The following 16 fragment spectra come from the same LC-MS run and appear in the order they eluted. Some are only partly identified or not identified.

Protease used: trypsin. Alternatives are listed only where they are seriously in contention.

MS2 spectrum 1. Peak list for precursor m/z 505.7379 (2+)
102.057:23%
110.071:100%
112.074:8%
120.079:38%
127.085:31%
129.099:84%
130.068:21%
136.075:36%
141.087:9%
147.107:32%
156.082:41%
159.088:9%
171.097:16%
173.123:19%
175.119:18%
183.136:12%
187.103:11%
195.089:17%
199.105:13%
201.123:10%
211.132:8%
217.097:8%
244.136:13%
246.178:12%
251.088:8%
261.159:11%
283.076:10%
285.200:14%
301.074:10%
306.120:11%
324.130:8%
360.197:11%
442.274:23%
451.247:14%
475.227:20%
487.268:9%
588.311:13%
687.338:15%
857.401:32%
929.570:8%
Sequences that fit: no peptide assigned
Neutral mass: 1009.461 Da

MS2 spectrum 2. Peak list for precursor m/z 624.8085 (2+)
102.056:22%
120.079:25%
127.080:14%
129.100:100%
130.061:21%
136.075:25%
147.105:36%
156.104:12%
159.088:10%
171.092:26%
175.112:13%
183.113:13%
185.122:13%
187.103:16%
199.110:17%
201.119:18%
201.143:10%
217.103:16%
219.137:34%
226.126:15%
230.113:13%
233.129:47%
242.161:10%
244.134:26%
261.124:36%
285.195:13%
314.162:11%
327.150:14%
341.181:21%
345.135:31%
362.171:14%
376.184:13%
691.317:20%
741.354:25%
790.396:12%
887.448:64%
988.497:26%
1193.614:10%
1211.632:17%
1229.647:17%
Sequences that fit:
1) PYTPVSDINDK (prob. 99%)
Explained intensity: 27%
Neutral mass: 1247.602 Da
Assigned peaks: y3 at 376.18 | y7 at 790.40 | y8 at 887.45 | y9 at 988.50 | b2 at 261.12 | b3 at 362.17 | a2 at 233.13 | immonium Y at 136.08

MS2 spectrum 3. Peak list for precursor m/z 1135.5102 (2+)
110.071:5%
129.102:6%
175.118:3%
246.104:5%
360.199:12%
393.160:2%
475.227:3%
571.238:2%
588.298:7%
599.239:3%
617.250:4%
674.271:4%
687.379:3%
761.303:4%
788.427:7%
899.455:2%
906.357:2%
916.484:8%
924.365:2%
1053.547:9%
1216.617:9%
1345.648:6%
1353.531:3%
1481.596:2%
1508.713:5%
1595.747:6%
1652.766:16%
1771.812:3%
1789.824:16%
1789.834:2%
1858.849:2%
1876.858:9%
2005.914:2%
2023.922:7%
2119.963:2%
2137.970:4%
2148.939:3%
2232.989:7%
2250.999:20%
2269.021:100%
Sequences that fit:
1) MNFSHGSYEYHQTVLDNAR selected as M+1 (prob. 99%)
Explained intensity: 84%
Neutral mass: 2269.006 Da (M+1 peak)
Assigned peaks: y1 at 175.12 | y3 at 360.20 | y4 at 475.23 | y6 at 687.38 | y7 at 788.43 | y8 at 916.48 | y9 at 1053.55 | y10 at 1216.62 | y11 at 1345.65 | y12 at 1508.71 | y13 at 1595.75 | y14 at 1652.77 | y15 at 1789.82 | y16 at 1876.86 | y17 at 2023.92 | y18 at 2137.97 | b3 at 393.16 | b5 at 617.25 | b6 at 674.27 | b7 at 761.30 | b8 at 924.37 | b11 at 1353.53 | b12 at 1481.60 | y8-NH3 at 899.46 | y15-H2O at 1771.81 | y16-H2O at 1858.85 | y17-H2O at 2005.91 | y18-H2O at 2119.96 | b5-H2O at 599.24 | b8-H2O at 906.36 | prec at 2269.02 | immonium H at 110.07

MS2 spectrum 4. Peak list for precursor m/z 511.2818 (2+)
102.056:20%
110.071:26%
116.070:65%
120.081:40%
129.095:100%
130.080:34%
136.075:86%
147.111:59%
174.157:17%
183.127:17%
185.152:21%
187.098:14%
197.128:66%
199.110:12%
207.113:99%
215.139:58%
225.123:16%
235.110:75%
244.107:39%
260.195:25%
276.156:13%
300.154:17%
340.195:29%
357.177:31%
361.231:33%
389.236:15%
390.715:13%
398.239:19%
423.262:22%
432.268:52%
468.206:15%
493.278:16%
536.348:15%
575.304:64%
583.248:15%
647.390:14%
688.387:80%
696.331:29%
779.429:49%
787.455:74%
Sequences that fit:
1) AYVIGELEK (prob. 99%)
Explained intensity: 40%
Neutral mass: 1020.549 Da
Peptide ends: one end was not made by the enzyme
Assigned peaks: y1 at 147.11 | y2 at 276.16 | y3 at 389.24 | y5 at 575.30 | y6 at 688.39 | y7 at 787.46 | b2 at 235.11 | a2 at 207.11 | IGE internal at 300.15 | immonium E at 102.06 | immonium Y at 136.08

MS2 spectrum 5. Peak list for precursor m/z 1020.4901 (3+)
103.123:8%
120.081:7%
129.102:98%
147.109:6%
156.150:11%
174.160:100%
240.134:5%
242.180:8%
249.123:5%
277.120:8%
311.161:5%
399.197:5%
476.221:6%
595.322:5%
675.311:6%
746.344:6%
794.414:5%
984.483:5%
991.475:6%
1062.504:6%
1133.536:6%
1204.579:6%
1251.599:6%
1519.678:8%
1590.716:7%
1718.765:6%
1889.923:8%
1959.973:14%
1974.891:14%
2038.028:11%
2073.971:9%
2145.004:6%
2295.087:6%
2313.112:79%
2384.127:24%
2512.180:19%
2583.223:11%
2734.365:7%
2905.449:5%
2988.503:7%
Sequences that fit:
1) FEAGAAGAAPAAVGGAAGAAGEEAAAEEKEEEAK selected as M+1 (prob. 90%)
Explained intensity: 63%
Neutral mass: 3058.448 Da (M+1 peak)
Assigned peaks: y8 at 991.48 | y9 at 1062.50 | y10 at 1133.54 | y11 at 1204.58 | y14 at 1519.68 | y15 at 1590.72 | y17 at 1718.77 | y21 at 1974.89 | y22 at 2073.97 | y23 at 2145.00 | y25 at 2313.11 | y26 at 2384.13 | y28 at 2512.18 | b2 at 277.12 | b5 at 476.22 | b8 at 675.31 | b9 at 746.34 | b30 at 2583.22 | y1-H2O at 129.10 | y25-H2O at 2295.09 | b16-H2O at 1251.60 | a2 at 249.12 | AAP internal at 240.13 | immonium F at 120.08

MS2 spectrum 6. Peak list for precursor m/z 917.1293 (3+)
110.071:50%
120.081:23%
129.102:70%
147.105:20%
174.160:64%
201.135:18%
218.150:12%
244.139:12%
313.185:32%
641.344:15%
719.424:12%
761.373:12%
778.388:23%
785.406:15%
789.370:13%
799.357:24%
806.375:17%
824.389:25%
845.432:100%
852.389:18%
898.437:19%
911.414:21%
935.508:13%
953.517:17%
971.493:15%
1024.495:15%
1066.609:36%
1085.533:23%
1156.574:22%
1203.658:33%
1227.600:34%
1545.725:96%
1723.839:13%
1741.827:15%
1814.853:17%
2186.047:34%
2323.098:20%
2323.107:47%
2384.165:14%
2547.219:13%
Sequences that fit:
1) IAQLHGVSFIHPGYGFLSENSEFAK selected as M+1 (prob. 99%)
Explained intensity: 55%
Neutral mass: 2748.366 Da (M+1 peak)
Assigned peaks: y2 at 218.15 | y7 at 824.39 | y8 at 911.41 | y9 at 1024.50 | y14 at 1545.73 | y16(2+) at 898.44 | y20 at 2186.05 | y21 at 2323.11 | b3 at 313.19 | b7 at 719.42 | b9 at 953.52 | b10 at 1066.61 | b11 at 1203.66 | b22 at 2384.17 | y1-H2O at 129.10 | y7-H2O at 806.38 | y23-NH3 at 2547.22 | b9-H2O at 935.51 | immonium H at 110.07 | immonium F at 120.08

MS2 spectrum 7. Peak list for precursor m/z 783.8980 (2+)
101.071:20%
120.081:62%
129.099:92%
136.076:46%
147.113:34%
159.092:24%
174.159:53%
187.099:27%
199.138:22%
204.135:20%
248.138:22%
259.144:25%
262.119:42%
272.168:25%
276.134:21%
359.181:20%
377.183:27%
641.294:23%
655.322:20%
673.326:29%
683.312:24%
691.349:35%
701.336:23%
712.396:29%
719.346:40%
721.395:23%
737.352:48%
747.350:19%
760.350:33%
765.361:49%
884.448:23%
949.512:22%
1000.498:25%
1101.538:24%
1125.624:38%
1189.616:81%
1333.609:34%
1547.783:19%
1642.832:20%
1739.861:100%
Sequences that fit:
1) QFTPEEISGM[Oxidation]ILGK selected as M+1 (prob. 65%)
Neutral mass: 1565.781 Da (M+1 peak)
Assigned peaks: y1 at 147.11 | y2 at 204.14 | y7 at 721.40 | y11 at 1189.62 | b2 at 276.13 | b3 at 377.18 | y11-CH4SO at 1125.62 | a1 at 101.07 | a2 at 248.14 | immonium F at 120.08

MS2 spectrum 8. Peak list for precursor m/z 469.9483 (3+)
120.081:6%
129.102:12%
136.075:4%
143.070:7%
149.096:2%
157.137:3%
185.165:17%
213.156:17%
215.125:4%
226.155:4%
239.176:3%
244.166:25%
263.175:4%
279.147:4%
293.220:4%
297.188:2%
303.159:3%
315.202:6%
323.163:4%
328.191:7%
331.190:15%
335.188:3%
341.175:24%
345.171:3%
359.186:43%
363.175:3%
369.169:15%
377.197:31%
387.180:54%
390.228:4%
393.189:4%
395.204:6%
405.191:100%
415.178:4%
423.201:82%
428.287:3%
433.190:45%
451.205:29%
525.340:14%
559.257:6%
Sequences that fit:
1) VIVIDINDPLAPK selected as M+1 (prob. 90%)
Explained intensity: 13%
Neutral mass: 1406.823 Da (M+1 peak)
Assigned peaks: y2 at 244.17 | y3 at 315.20 | y4 at 428.29 | y5 at 525.34 | y5(2+) at 263.18 | y1-H2O at 129.10 | y2-H2O at 226.16 | a2 at 185.17

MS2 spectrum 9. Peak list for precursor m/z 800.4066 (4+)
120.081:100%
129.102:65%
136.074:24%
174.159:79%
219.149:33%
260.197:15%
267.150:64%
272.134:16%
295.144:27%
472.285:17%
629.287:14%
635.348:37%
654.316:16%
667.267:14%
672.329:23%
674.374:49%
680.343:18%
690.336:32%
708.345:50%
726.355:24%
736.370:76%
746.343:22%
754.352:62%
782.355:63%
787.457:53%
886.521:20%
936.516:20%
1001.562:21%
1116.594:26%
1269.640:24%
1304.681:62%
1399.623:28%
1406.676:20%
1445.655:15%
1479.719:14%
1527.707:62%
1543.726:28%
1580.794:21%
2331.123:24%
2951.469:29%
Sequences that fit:
1) VFNQVEIRPEM[Oxidation]VGHYLGEFSITYTPVR selected as M+1 (prob. 50%)
2) VFNQVEIRP[Oxidation]EMVGHYLGEFSITYTPVR selected as M+1 (prob. 10%)
The site of the modification is ambiguous.
Neutral mass: 3197.597 Da (M+1 peak)
Assigned peaks (top candidate): y4 at 472.29 | y5 at 635.35 | y8 at 936.52 | y11 at 1269.64 | y25 at 2951.47 | b11(2+) at 680.34 | b20-H2O at 2331.12 | a2 at 219.15 | immonium F at 120.08 | immonium Y at 136.07

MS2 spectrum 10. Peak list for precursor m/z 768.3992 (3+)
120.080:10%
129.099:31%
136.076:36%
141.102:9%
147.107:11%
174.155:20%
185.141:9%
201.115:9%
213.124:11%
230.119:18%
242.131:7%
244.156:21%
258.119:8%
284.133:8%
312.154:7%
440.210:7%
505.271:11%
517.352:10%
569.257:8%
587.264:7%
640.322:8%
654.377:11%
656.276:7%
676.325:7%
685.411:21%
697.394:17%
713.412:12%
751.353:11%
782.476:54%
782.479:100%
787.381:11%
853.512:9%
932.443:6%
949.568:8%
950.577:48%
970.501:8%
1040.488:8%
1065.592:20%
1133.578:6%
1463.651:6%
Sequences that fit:
1) ESLQESLYSSIDPAPPLSLQK selected as M+1 (prob. 90%)
Explained intensity: 26%
Neutral mass: 2302.176 Da (M+1 peak)
Assigned peaks: y7 at 782.48 | y8 at 853.51 | y10 at 1065.59 | b5 at 587.26 | b7 at 787.38 | b3-H2O at 312.15 | b4-H2O at 440.21 | b5-H2O at 569.26 | b8-H2O at 932.44 | immonium Y at 136.08

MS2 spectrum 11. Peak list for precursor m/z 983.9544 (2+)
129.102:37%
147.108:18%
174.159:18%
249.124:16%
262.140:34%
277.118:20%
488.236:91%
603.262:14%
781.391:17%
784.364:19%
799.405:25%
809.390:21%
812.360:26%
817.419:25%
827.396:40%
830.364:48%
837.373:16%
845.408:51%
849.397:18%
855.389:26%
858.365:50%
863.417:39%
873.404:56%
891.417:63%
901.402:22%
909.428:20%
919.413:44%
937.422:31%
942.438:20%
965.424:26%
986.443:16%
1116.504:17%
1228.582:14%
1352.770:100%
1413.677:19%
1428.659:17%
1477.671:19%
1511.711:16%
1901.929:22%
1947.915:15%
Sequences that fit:
1) EFLM[Oxidation]AEIEHFVDPEDK selected as M+2 (prob. 98%)
Explained intensity: 29%
Neutral mass: 1965.894 Da (M+2 peak)
Assigned peaks: y2 at 262.14 | y4 at 488.24 | y5 at 603.26 | y7 at 849.40 | y10 at 1228.58 | y12 at 1428.66 | b2 at 277.12 | b9 at 1116.50 | b12 at 1477.67 | y1-H2O at 129.10 | y13-CH4SO at 1511.71 | y15-H2O(2+) at 909.43 | b12-CH4SO at 1413.68 | a2 at 249.12

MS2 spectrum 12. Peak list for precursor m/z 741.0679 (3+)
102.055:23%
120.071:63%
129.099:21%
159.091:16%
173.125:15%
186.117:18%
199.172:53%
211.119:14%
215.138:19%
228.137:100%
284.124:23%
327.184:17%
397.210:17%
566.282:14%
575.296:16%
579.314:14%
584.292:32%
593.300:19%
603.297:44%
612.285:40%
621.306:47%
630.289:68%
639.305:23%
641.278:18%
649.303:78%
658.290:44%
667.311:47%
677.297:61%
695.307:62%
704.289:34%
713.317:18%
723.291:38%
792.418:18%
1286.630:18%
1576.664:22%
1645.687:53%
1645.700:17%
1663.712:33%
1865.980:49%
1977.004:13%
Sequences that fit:
1) LLEPANALIEHDLAAAGVEFK (prob. 55%)
Neutral mass: 2220.182 Da
Assigned peaks: y5 at 579.31 | y8 at 792.42 | y12 at 1286.63 | y18 at 1865.98 | y19-H2O at 1977.00 | immonium E at 102.06

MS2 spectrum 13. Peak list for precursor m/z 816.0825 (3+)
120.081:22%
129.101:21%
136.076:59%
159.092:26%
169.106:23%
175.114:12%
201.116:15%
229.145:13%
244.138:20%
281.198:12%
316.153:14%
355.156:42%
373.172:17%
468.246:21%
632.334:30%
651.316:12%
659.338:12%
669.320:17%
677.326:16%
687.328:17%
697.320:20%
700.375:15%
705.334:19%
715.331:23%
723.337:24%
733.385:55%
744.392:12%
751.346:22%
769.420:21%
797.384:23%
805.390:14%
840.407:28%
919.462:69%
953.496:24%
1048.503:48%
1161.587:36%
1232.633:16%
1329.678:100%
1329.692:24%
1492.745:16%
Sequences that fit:
1) ISDVAPEQIYPALEWTNTLER selected as M+1 (prob. 90%)
2) ISDVPAEQIYPALEWTNTLER selected as M+1 (prob. 10%)
More than one sequence is compatible with the scan.
Explained intensity: 54%
Neutral mass: 2445.226 Da (M+1 peak)
Assigned peaks (top candidate): y5 at 632.33 | y6 at 733.39 | y7 at 919.46 | y8 at 1048.50 | y9 at 1161.59 | y10 at 1232.63 | y11 at 1329.68 | y12 at 1492.75 | b3 at 316.15 | b8 at 840.41 | b9 at 953.50 | b5-H2O at 468.25 | SDVA internal at 373.17 | immonium Y at 136.08 | immonium W at 159.09

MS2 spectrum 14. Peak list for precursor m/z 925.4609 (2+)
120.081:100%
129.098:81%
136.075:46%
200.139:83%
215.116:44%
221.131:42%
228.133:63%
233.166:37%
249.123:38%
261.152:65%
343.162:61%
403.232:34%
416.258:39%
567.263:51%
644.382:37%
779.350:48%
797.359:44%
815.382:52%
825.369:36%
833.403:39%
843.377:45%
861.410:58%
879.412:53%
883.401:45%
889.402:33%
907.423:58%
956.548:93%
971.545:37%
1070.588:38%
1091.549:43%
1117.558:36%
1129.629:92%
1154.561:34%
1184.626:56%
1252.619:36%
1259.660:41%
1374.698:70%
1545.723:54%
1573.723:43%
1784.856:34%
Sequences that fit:
1) VDLM[Oxidation]DEGTDVIDILAGR selected as M+2 (prob. 80%)
Neutral mass: 1848.907 Da (M+2 peak)
Assigned peaks: y4 at 416.26 | y9 at 971.55 | b14 at 1545.72

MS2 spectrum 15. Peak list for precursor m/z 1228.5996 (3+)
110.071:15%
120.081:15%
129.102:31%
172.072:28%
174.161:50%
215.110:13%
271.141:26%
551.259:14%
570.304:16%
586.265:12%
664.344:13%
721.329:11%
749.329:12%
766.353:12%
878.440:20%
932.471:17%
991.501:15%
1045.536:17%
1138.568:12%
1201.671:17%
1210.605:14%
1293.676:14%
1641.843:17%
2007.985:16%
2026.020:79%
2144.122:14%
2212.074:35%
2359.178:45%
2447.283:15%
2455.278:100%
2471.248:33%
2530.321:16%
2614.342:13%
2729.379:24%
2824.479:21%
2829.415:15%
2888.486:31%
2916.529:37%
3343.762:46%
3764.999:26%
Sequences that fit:
1) GNVFANYSTGSILFGEPATN[Deamidated]AQHSFFQLIHQGTK selected as M+1 (prob. 85%)
Explained intensity: 39%
Neutral mass: 3682.777 Da (M+1 peak)
Assigned peaks: y5 at 570.30 | y14 at 1641.84 | y18 at 2026.02 | y20 at 2212.07 | y21 at 2359.18 | y25 at 2729.38 | b2 at 172.07 | b3 at 271.14 | b7 at 766.35 | y1-H2O at 129.10 | y18-H2O at 2007.99 | b6-NH3 at 586.27 | b7-NH3 at 749.33 | immonium H at 110.07 | immonium F at 120.08

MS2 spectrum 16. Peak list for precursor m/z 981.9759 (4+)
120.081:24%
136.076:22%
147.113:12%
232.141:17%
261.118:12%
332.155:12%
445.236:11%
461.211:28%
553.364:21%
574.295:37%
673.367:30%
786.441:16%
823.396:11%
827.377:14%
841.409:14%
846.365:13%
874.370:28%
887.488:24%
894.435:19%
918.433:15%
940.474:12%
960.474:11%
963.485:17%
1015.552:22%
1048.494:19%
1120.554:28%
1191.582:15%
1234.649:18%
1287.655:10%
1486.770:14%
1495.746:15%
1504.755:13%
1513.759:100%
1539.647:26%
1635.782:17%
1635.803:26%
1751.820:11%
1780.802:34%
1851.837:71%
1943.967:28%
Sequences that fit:
1) VFM[Oxidation]EQPHYTENFIQAIMEAIPEGSQGATLVIGGDGR selected as M+3 (prob. 70%)
2) VFMEQP[Oxidation]HYTENFIQAIMEAIPEGSQGATLVIGGDGR selected as M+3 (prob. 15%)
The site of the modification is ambiguous.
Neutral mass: 3923.874 Da (M+3 peak)
Assigned peaks (top candidate): y2 at 232.14 | y5 at 461.21 | y6 at 574.30 | y7 at 673.37 | y8 at 786.44 | y9 at 887.49 | y11 at 1015.55 | y14 at 1287.66 | y16 at 1513.76 | b12 at 1539.65 | b14 at 1780.80 | b15 at 1851.84 | b17(2+) at 1048.49 | y16-H2O at 1495.75 | immonium F at 120.08 | immonium Y at 136.08